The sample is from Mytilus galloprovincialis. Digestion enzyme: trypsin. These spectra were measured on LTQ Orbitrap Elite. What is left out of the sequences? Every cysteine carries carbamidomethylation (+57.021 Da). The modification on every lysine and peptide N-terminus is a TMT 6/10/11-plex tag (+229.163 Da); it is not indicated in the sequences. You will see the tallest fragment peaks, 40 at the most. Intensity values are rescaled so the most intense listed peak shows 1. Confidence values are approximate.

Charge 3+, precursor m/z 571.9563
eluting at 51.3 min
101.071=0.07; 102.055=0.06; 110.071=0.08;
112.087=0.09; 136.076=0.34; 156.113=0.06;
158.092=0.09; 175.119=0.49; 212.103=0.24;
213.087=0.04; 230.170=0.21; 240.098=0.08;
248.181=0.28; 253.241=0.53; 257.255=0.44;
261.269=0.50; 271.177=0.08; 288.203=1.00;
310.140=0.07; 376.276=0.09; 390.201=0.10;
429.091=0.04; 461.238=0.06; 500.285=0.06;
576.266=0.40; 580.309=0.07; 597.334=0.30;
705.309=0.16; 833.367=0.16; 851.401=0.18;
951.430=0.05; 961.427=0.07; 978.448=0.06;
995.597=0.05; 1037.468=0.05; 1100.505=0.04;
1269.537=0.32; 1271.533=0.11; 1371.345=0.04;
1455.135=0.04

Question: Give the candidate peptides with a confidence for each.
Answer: CADEQQRPPDLR
P(correct): 99%
Other possibilities: none

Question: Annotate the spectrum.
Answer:
y2: 288.203
y1: 175.119
b3: 576.266
y5: 597.334
intact tag: 230.170
b4: 705.309
b5: 833.367
b1: 390.201
imm R-NH3: 112.087
y1-NH3: 158.092
y2-NH3: 271.177
y5-NH3: 580.309
imm Q: 101.071
int(PPD): 310.140
b6: 961.427
imm E: 102.055
b2: 461.238
y4: 500.285
int(PD): 213.087
b7-NH3: 1100.505

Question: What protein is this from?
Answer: RRM domain-containing protein (MGAL_10B062529, A0A8B6EXY4), residues 367 to 378.

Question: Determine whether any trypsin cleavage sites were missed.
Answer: None.

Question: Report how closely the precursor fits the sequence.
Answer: The computed m/z is 571.9562; the error is therefore +0.2 ppm.

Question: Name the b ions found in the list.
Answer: b1, b2, b3, b4, b5 and b6.